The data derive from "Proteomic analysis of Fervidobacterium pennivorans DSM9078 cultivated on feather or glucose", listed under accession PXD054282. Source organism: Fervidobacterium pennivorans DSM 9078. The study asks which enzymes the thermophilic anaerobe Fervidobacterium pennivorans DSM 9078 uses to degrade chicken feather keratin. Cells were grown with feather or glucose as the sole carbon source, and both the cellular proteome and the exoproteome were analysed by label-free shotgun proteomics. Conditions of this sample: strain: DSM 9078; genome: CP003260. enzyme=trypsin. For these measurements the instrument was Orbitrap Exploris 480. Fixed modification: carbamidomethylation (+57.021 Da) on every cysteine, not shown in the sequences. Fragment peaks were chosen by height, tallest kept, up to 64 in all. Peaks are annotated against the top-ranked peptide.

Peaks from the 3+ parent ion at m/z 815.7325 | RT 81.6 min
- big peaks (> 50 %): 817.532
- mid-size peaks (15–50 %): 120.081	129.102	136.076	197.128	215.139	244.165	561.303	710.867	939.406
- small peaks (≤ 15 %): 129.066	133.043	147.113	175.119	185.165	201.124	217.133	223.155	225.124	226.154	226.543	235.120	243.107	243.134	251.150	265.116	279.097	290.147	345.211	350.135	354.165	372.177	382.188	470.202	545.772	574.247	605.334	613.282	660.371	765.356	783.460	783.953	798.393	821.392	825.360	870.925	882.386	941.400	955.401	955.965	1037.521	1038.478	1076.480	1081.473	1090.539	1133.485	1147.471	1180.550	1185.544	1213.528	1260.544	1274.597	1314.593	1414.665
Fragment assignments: y1 +K at 147.113, y2 +P at 244.165, y5 +PGY at 561.303, y6 +V at 660.371, y10 at 1076.480, y12 +TH at 1314.593, y15 2+ +IDV at 821.392, y16 2+ +V at 870.925, b2 +EI at 243.134, b3 +E at 372.177, y1-H2O at 129.102, y2-H2O at 226.154, b2-H2O at 225.124, b3-H2O at 354.165, b5-H2O at 574.247, a2 at 215.139, internal EYG at 350.135, immonium Y at 136.076
Proposed sequence: EIEYGIVIDVTHGDEDVPGYPK
Est. probability: 99%
Formula: C110H165N25O38
Calculated mass: 2444.1747 Da
Mass error: +0.4 ppm
Protein match: Peptidase family protein (Ferpe_1345, H9UD29)
Location: 224-245
Organism: Fervidobacterium pennivorans
Observed mass: 2444.176 Da
Specificity: one end was not made by the enzyme
Residues whose order the peaks leave open: E1-I2, Y4-I6, I8-V10, T11-H12, G13-D16, P18-Y20